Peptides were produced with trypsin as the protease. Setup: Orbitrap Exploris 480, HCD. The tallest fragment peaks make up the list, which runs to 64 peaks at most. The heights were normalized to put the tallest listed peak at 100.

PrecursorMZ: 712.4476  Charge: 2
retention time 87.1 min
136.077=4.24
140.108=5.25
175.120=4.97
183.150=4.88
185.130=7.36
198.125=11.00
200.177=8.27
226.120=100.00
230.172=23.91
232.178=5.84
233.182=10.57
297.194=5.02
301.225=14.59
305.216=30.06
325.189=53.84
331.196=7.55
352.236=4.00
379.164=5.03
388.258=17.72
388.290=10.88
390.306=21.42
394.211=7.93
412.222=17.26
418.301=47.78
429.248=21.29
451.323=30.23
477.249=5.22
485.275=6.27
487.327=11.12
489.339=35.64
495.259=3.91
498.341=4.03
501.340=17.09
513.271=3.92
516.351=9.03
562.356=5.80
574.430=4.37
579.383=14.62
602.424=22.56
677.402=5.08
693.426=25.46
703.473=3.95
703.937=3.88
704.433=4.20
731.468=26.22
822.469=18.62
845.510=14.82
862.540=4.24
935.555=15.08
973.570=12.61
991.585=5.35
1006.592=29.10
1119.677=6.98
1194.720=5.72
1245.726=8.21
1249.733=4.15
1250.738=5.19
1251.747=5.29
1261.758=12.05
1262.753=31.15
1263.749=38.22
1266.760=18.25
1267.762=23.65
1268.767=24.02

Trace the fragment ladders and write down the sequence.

A neutral mass of 1422.881 Da follows from the precursor at m/z 712.4476 with charge 2+.

Here is the y series, read from the C-terminus and starting from water plus a proton (19.018):
y1 451.323: +432.305 = K(+304.21)
y2 579.383: +128.060 = Q
y3 693.426: +114.043 = N
y4 822.469: +129.043 = E
y5 935.555: +113.086 = L/I
y6 1006.592: +71.037 = A
Between the last y ion and the whole peptide (MH+): 417.30 = L/I with the terminal +304.21

b ions: N-terminus first, starting mass one proton (1.007):
b1 418.301: +417.294 = L/I with the terminal +304.21
b2 489.339: +71.038 = A
b3 602.424: +113.085 = L/I
b4 731.468: +129.044 = E
b5 845.510: +114.042 = N
b6 973.570: +128.060 = Q
What is left from the last b ion to MH+ less water: 432.31 = K(+304.21)

Spectrum assigned to [TMTpro]-IALENQK[TMTpro] (calc. 1422.869 Da). The masses do not tell L from I, so that choice is not read from the ladders.

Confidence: firm, 99%
Interpreted peaks:
  451.323 y1
  579.383 y2
  693.426 y3
  822.469 y4
  935.555 y5
  1006.592 y6
  418.301 b1
  489.339 b2
  602.424 b3
  731.468 b4
  845.510 b5
  973.570 b6
  562.356 y2-17
  390.306 a1
  574.430 a3
  703.473 a4
  703.937 precursor-17(2+)
  305.216 whole tag
  704.433 precursor-17(2+) iso1